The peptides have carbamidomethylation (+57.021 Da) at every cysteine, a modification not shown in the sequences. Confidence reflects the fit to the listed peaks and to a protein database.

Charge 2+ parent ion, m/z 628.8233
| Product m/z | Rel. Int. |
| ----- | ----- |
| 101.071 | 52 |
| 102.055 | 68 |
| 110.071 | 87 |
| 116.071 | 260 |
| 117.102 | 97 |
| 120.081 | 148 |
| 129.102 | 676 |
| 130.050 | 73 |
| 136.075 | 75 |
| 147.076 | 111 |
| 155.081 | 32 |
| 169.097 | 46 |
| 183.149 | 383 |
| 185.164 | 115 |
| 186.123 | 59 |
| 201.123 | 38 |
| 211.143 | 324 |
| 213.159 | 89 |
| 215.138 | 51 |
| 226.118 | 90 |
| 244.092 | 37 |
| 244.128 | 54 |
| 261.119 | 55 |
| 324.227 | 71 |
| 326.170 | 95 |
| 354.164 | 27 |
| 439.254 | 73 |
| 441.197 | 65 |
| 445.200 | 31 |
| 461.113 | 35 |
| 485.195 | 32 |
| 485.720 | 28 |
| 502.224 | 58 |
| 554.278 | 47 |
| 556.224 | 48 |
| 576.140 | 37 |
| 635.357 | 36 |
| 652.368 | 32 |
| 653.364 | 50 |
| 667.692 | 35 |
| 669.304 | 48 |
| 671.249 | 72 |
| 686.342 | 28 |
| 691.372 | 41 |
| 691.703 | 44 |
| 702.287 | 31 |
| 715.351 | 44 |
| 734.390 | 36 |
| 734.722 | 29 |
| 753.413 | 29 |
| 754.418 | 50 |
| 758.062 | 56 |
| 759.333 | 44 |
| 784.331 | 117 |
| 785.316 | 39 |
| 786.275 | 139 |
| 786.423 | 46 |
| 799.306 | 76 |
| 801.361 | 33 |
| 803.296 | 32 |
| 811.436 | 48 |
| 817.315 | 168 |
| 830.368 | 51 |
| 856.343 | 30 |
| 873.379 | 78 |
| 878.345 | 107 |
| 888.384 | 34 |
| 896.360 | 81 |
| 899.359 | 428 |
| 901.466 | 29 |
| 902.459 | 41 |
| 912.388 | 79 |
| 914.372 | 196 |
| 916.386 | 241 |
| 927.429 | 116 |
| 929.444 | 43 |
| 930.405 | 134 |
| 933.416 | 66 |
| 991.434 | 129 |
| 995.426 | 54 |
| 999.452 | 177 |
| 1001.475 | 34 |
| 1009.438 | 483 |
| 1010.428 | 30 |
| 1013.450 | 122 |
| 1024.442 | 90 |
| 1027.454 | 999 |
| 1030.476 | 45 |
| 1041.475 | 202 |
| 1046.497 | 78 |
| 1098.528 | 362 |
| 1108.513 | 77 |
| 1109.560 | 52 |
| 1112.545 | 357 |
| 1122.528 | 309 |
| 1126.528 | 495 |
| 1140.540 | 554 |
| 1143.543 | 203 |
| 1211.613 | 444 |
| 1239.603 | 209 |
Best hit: LPLDDDDDKIV-[Amidated]
Chance of being right: 99%
Mods: amidation on the C-terminus
Precursor error: +1.9 ppm
Explained intensity: 47%
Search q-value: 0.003
Source protein: trypsin (Prss3b, Q9CPN9)
Protein positions: 16-26
Protein's organism: Mus musculus
Observed mass: 1255.632 Da
Order taken from the database: none
Peak annotations:
ion	m/z
b9	1027.454
b10	1140.540
y10-NH3	1126.528
b9-H2O	1009.438
b8	899.359
a2	183.149
a10	1112.545
b2	211.143
b10-H2O	1122.528
y8-NH3	916.386
y10	1143.543
b7	784.331
y1	117.102
PLD internal	326.170
y9	1046.497
b4	439.254
PLDDDD internal	671.249
b3	324.227
y8	933.416
PLDD internal	441.197
DK internal	244.128
PLDDD internal	556.224
b6	669.304
b5	554.278
DDDD internal	461.113
y7-NH3	801.361
b9-NH3	1010.428
y6-NH3	686.342

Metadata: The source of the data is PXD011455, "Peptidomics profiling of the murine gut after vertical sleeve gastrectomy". Sample source (organism): Mus musculus. Recorded for this sample: extract: 80% acetonitrile supernatant, HLB solid phase extraction, reduced and alkylated peptides. No protease digestion was performed before the peptides were measured. Acquired on Q Exactive.